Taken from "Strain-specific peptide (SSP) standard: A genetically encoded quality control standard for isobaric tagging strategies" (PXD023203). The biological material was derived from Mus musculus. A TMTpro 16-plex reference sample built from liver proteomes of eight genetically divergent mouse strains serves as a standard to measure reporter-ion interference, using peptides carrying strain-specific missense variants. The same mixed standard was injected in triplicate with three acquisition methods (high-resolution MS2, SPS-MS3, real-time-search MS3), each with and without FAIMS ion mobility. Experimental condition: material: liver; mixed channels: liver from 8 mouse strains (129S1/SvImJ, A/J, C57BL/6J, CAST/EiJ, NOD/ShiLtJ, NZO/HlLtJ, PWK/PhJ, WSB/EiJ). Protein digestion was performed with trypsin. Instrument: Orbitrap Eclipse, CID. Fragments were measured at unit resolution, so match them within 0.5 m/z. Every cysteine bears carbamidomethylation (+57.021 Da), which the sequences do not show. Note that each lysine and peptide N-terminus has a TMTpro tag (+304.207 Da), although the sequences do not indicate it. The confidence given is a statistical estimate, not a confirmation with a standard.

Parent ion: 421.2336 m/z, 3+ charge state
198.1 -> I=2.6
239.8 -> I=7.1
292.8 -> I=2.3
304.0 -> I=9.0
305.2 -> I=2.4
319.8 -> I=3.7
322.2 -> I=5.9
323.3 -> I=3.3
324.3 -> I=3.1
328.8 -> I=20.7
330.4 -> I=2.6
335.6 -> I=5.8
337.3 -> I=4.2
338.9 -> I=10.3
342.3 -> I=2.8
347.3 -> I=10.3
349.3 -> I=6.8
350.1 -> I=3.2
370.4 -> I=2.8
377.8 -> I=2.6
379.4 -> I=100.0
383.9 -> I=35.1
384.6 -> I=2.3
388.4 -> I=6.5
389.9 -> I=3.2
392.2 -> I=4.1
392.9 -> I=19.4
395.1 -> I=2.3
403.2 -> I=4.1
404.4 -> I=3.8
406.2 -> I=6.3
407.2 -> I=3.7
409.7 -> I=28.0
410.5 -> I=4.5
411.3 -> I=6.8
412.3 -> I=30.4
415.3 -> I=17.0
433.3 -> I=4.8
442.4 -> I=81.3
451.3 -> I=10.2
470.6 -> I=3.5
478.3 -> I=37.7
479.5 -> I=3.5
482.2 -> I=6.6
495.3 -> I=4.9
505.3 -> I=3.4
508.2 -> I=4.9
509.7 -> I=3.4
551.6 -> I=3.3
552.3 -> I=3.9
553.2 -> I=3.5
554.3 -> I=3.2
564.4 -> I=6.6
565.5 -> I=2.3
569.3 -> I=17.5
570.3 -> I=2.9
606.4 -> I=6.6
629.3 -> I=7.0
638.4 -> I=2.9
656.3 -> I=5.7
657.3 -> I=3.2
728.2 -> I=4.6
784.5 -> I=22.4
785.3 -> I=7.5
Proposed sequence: TYSQVGFR
Confidence: confident
Modified residues: only the fixed ones
Elemental formula: C51[13C]7H89N13[15N]2O16
Calculated monoisotopic mass: 1260.6787 Da
Precursor error: +0.2 ppm
Explained intensity: 61%
Cleavages seen: 6 of 7
Protein match: Mitochondrial ornithine transporter 1 (Slc25a15, Q9WVD5)
Residues: 54-61
Species: Mus musculus
Peaks accounted for:
  304.0 y5^2
  322.2 y2
  328.8 b3^2
  347.3 y6^2
  379.4 y3
  383.9 b4-H2O^2
  392.9 b4^2
  406.2 b1
  415.3 prec-H2O^3
  442.4 b5^2
  478.3 y4
  479.5 y4+i
  569.3 b2
  570.3 b2+i
  606.4 y5
  784.5 b4
  785.3 b4+i